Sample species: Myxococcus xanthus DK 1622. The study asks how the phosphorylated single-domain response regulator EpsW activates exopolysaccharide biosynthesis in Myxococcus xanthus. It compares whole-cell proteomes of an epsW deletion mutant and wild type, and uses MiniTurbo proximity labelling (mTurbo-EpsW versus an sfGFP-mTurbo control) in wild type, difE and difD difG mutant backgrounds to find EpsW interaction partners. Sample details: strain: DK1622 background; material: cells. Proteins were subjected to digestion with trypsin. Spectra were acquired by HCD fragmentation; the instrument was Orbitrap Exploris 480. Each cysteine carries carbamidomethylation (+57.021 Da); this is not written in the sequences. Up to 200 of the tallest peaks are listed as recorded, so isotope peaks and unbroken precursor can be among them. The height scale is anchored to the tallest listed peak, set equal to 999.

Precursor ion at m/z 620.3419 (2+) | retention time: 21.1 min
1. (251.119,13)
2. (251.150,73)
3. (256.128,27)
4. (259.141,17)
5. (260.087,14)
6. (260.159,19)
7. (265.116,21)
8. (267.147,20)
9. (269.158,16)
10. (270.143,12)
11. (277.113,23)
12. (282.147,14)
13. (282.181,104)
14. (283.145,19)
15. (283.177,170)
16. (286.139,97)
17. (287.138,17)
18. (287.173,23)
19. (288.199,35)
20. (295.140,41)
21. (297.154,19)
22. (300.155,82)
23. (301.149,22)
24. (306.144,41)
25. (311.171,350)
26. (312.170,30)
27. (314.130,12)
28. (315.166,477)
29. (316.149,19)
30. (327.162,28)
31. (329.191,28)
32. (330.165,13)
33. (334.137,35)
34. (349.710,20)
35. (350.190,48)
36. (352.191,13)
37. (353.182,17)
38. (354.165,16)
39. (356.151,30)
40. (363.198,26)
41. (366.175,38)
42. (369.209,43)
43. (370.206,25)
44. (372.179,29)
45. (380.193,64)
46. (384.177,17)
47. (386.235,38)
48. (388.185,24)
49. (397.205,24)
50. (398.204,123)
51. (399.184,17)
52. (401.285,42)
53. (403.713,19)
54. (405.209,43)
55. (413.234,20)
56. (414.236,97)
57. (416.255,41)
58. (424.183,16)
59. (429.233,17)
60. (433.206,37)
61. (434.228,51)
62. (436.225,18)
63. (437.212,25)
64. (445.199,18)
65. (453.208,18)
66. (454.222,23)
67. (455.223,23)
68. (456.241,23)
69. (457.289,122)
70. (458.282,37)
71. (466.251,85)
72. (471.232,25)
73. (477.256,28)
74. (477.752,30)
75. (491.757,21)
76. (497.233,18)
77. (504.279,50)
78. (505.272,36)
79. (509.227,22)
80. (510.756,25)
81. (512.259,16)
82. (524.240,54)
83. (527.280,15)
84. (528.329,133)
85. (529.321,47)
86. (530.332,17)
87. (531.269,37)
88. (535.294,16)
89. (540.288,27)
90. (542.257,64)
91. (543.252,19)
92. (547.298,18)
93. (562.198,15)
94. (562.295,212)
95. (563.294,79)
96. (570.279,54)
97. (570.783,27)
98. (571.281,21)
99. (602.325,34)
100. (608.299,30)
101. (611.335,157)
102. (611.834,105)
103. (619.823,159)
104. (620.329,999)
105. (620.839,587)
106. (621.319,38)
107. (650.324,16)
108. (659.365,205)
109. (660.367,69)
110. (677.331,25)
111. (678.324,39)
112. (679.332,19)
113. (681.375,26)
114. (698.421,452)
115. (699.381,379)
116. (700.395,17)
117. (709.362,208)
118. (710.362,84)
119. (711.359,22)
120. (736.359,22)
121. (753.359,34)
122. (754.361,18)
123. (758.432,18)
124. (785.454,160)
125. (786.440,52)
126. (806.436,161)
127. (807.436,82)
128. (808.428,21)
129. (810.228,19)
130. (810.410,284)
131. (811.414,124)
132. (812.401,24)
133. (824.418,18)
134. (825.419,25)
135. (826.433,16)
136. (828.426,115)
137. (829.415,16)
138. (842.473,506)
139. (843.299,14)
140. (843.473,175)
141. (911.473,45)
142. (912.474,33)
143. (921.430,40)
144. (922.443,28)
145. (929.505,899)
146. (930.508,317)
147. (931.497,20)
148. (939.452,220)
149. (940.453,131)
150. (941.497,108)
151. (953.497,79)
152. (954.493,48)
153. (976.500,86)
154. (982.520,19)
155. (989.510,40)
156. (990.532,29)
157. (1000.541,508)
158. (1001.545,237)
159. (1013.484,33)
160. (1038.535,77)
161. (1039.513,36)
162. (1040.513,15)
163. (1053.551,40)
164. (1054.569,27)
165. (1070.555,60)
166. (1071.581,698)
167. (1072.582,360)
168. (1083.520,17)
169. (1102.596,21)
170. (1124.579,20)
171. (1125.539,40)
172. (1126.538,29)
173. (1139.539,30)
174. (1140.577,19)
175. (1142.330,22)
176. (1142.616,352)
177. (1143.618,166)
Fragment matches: internal SPA at 256.128, a4 at 283.177, internal AASG at 287.138, internal AAAS at 301.149, b4 at 311.171, y6++ at 349.710, a5 at 370.206, b5-H2O at 380.193, b5 at 398.204, y3 at 401.285, b6-H2O at 437.212, b6 at 455.223, y4 at 530.332, b7 at 542.257, prec-H2O++ at 611.335, prec-H2O++ isotope at 611.834, y6 at 698.421, y7 at 785.454, y8 at 842.473, y8 isotope at 843.473, y9 at 929.505, y9 isotope at 930.508, y10 at 1000.541, y10 isotope at 1001.545, y11 at 1071.581, y11 isotope at 1072.582, y12 at 1142.616, y12 isotope at 1143.618
Assignment: PAAASGSPAELLR [good, 90%]
Modifications: none
Error: +5.9 ppm
Precursor neutral mass: 1238.669 Da
Residues the ladder does not order: P8-A9, L11-R13